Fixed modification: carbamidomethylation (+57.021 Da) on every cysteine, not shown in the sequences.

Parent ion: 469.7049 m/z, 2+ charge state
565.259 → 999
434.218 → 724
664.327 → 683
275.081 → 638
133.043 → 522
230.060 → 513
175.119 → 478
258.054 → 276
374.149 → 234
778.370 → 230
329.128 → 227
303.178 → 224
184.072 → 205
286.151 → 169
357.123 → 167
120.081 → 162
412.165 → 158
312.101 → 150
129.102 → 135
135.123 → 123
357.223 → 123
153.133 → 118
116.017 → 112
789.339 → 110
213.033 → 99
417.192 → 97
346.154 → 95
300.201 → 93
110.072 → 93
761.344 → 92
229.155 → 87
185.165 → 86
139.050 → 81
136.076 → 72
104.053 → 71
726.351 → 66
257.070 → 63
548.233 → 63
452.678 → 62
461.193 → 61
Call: CNVMMQR (high)
Modified residues: only the fixed ones
Elemental formula: C35H63N13O11S3
Calculated mass: 937.3932 Da
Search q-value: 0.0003
Taxon: Mus musculus
Cleavage: one end was not made by the enzyme
Interpreted peaks:
565.259 → 999 <y4+>
434.218 → 724 <y3+>
664.327 → 683 <y5+>
275.081 → 638 <b2+>
133.043 → 522 <a1+>
230.060 → 513 <?>
175.119 → 478 <y1+>
258.054 → 276 <b2-NH3+>
374.149 → 234 <b3+>
778.370 → 230 <y6+>
329.128 → 227 <?>
303.178 → 224 <y2+>
184.072 → 205 <?>
286.151 → 169 <y2-NH3+>
357.123 → 167 <b3-NH3+>
120.081 → 162 <?>
412.165 → 158 <?>
312.101 → 150 <?>
129.102 → 135 <?>
135.123 → 123 <?>
357.223 → 123 <?>
153.133 → 118 <?>
116.017 → 112 <?>
789.339 → 110 <?>
213.033 → 99 <?>
417.192 → 97 <y3-NH3+>
346.154 → 95 <a3+>
300.201 → 93 <?>
110.072 → 93 <?>
761.344 → 92 <y6-NH3+>
229.155 → 87 <?>
185.165 → 86 <?>
139.050 → 81 <?>
136.076 → 72 <?>
104.053 → 71 <M immonium>
726.351 → 66 <?>
257.070 → 63 <b2-H2O+>
548.233 → 63 <y4-NH3+>
452.678 → 62 <?>
461.193 → 61 <p-NH3++>

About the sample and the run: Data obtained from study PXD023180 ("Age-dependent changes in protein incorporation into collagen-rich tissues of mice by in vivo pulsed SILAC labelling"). In terms of species, the sample is from Mus musculus. Experimental condition: treatment: pulsed SILAC heavy lysine diet. Digestion: trypsin. Fragmentation method: HCD.